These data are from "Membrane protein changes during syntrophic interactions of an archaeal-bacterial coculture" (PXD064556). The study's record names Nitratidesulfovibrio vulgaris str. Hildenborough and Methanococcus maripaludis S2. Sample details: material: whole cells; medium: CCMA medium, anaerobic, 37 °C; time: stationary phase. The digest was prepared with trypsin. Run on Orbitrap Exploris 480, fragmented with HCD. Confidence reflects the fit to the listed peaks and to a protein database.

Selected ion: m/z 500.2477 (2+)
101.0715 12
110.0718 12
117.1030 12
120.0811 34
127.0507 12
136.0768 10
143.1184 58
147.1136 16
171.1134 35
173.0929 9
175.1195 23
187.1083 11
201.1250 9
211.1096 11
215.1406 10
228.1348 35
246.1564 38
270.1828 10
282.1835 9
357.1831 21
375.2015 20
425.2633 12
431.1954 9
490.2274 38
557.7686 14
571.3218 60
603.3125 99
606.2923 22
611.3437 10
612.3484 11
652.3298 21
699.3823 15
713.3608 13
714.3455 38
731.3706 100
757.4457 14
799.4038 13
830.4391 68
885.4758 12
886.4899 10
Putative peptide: EAFNEYVK (prob. 0.90)
Modified residues: none
Molecular formula: C46H66N10O15
Calculated monoisotopic mass: 998.4709 Da
Mass error: +9.9 ppm
Source protein: DNA polymerase, beta-like region (MMP1230, Q6LXW6)
Protein positions: 342-349
Taxon: Methanococcus maripaludis
Observed mass: 998.481 Da
Stretches of unproven order: E1-A2, N4-V7
Fragment matches: 120.08 is F immonium | 136.08 is Y immonium | 147.11 is y(1) | 173.09 is a(2) | 652.33 is y(5) | 799.40 is y(6)
Looks chimeric with: GIVQLDEAR, 2+, precursor 500.78. Ions: 171.11 is b(2) | 175.12 is y(1) | 246.16 is y(2) | 270.18 is b(3) | 375.20 is y(3) | 490.23 is y(4) | 603.31 is y(5) | 731.37 is y(6) | 830.44 is y(7)